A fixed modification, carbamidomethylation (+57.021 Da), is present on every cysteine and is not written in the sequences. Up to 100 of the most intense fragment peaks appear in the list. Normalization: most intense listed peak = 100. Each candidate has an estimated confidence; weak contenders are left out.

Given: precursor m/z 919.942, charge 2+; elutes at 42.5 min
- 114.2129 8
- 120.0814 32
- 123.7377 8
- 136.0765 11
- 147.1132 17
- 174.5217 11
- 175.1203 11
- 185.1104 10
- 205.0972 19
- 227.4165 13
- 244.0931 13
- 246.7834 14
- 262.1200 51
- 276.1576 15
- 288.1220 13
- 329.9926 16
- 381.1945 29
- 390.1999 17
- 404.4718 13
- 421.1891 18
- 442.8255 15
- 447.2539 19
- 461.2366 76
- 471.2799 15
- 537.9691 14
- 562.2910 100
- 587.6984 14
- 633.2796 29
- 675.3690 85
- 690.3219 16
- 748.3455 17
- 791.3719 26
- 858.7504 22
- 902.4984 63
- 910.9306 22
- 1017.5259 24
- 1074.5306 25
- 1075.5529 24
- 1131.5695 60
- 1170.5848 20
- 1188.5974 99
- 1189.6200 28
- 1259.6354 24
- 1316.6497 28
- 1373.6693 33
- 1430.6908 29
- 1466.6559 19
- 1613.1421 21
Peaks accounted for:
| m/z | ion |
|---|---|
| 147.1132 | y1 +K |
| 276.1576 | y2 +E |
| 390.1999 | y3 +N |
| 461.2366 | y4 +A |
| 562.2910 | y5 +T |
| 675.3690 | y6 +L |
| 902.4984 | y9 +GGI |
| 1017.5259 | y10 +D |
| 1131.5695 | y12 +GG |
| 1188.5974 | y13 +G |
| 1259.6354 | y14 +A |
| 1316.6497 | y15 +G |
| 1373.6693 | y16 +G |
| 1430.6908 | y17 +G |
| 205.0972 | b2 +FG |
| 262.1200 | b3 +G |
| 1170.5848 | y13-18 |
| 633.2796 | b8-18 |
| 910.9306 | p-18^2+ |
| 244.0931 | int. NE |
| 120.0814 | F immonium |
Match: FGGFGGGAGGGDGGILTANEK
How sure: very high
Elemental formula: C79H119N23O28; Share of listed intensity explained: 66%; From protein: Keratin, type I cytoskeletal 9 (KRT9, P35527); Position in protein: 134-154; Species: Homo sapiens; Observed mass: 1837.869 Da; Order taken from the database: F1-G2, G13-I15

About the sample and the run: Source organism: Homo sapiens. MS2 fragmentation method: HCD.